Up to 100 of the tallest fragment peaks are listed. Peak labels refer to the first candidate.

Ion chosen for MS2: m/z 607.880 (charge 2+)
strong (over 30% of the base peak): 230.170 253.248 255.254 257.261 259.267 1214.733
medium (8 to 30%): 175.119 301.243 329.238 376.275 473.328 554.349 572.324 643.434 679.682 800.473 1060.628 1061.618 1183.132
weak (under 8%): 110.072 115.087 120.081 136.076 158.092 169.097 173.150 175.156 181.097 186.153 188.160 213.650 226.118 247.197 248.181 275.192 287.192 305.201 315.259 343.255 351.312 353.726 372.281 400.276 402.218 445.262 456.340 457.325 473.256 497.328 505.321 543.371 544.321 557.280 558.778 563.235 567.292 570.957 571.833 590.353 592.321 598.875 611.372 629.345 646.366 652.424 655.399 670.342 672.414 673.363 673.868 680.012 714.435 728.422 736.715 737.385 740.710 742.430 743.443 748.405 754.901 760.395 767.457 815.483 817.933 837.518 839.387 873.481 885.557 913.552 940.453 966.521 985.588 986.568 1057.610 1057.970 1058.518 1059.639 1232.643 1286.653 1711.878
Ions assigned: 376.28 (y1 +K[TMT6plex]); 473.33 (y2 +P); 643.43 (y4 +GL); 815.48 (y6 +GD); 287.19 (b1 +[TMT6plex]-G); 400.28 (b2 +L); 572.32 (b4 +GD); 629.35 (b5 +G); 742.43 (b6 +L); 372.28 (a2); 714.44 (a6); 598.88 (p-H2O^2); 230.17 (intact tag)
Candidates, best first:
- [TMT6plex]-GLGDGLPK[TMT6plex], 0.90
Modifications: a TMT 6/10/11-plex tag on the N-terminus and a TMT 6/10/11-plex tag on K8 | Molecular formula: C49[13C]8H97N11[15N]2O15 | Intensity explained: 20% | Bonds covered: 6 of 7 | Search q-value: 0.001 | Residues the ladder does not order: G3-D4

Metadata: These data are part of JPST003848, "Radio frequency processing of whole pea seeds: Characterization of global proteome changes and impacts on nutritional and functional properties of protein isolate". Species of origin: Lathyrus oleraceus subsp. oleraceus. The sample: material: seed protein isolate. The peptides come from proteins digested with trypsin. The experiment used Q Exactive as its mass spectrometer.